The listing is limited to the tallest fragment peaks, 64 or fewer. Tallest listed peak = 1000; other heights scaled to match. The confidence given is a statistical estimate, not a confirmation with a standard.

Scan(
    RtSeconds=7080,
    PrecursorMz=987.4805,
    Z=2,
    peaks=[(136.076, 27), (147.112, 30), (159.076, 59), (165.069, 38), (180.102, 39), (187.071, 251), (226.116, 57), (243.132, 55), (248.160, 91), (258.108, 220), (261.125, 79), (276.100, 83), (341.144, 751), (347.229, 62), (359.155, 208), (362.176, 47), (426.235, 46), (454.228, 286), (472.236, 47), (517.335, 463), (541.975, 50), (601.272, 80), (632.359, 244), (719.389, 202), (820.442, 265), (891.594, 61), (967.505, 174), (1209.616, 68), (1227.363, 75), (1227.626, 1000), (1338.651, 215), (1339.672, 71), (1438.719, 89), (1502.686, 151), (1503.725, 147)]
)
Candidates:
#1 DAATIM(ox)QPYFTSN(deam)GLVTK, probability 0.99
Modified residues: oxidation on M6 and deamidation on N13
Explained intensity: 87%
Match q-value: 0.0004
Order taken from the database: D1-A2, M6-Q7, P8-Y9, G14-L15
Matched peaks: immonium Y at 136.08; y1+ at 147.11; a2+ at 159.08; b2+ at 187.07; int(QP) at 226.12; y2+ at 248.16; b3+ at 258.11; int(IM(ox)) at 261.13; int(M(ox)Q) at 276.10; b4-H2O+ at 341.14; y3+ at 347.23; b4+ at 359.16; int(TIM(ox)) at 362.18; b5-H2O+ at 454.23; b5+ at 472.24; y5+ at 517.34; b6-H2O+ at 601.27; y6+ at 632.36; y7+ at 719.39; y8+ at 820.44; y9+ at 967.51; y11-H2O+ at 1209.62; y11+ at 1227.63; y12-NH3+ at 1338.65; y13-CH4SO+ at 1438.72

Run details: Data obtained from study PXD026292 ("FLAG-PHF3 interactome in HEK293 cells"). Taxon: Homo sapiens. Sample conditions: strain: HEK293T; material: cells (anti-FLAG immunoprecipitate); time: 48 h after transfection; extract: glycine eluate, trypsin digest. The proteins underwent trypsin digestion. Acquired on Q Exactive with HCD.